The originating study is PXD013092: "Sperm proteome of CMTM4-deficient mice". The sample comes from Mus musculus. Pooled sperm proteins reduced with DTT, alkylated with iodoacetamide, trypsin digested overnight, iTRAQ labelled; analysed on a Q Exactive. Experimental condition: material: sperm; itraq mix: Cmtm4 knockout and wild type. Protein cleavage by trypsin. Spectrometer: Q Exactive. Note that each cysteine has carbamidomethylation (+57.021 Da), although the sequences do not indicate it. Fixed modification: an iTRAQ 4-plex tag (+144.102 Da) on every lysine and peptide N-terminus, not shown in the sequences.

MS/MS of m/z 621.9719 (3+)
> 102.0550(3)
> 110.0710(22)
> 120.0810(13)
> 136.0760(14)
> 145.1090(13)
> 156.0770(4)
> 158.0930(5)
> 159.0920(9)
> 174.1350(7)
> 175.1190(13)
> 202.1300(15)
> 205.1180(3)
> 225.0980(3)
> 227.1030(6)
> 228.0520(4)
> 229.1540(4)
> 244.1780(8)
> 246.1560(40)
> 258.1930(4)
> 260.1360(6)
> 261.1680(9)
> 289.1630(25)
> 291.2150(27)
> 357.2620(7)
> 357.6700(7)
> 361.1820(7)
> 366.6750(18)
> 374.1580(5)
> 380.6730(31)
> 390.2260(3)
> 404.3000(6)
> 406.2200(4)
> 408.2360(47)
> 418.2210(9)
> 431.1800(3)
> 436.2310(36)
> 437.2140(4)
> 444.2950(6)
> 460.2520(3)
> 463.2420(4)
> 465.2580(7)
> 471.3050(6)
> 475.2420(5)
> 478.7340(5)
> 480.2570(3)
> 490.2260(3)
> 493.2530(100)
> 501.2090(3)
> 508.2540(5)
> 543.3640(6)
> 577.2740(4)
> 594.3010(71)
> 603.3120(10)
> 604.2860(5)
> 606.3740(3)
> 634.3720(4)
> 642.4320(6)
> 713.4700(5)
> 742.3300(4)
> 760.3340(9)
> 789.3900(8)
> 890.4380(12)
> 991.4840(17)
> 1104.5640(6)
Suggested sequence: DTFN(deam)HLTTWLEDAR
Assignment confidence: good, 95%
Modified residues: deamidation on N4; Theoretical neutral mass: 1862.8921 Da; Mass error: +1.0 ppm; Bonds covered: 11 of 13; Measured neutral mass: 1862.894 Da
Fragment annotation:
y1 175.12
y2 246.16
y4 490.23
y5 603.31
y6 789.39
y7 890.44
y8 991.48
y9 1104.56
b1 260.14
b2 361.18
b3 508.25
b5 760.33
b5++ 380.67
b6++ 437.21
y1-NH3 158.09
b5-H2O 742.33
b7-H2O++ 478.73
a3 480.26
int(TFN(deam)H) 501.21
immonium E 102.06
immonium H 110.07
immonium F 120.08
immonium W 159.09
intact tag 145.11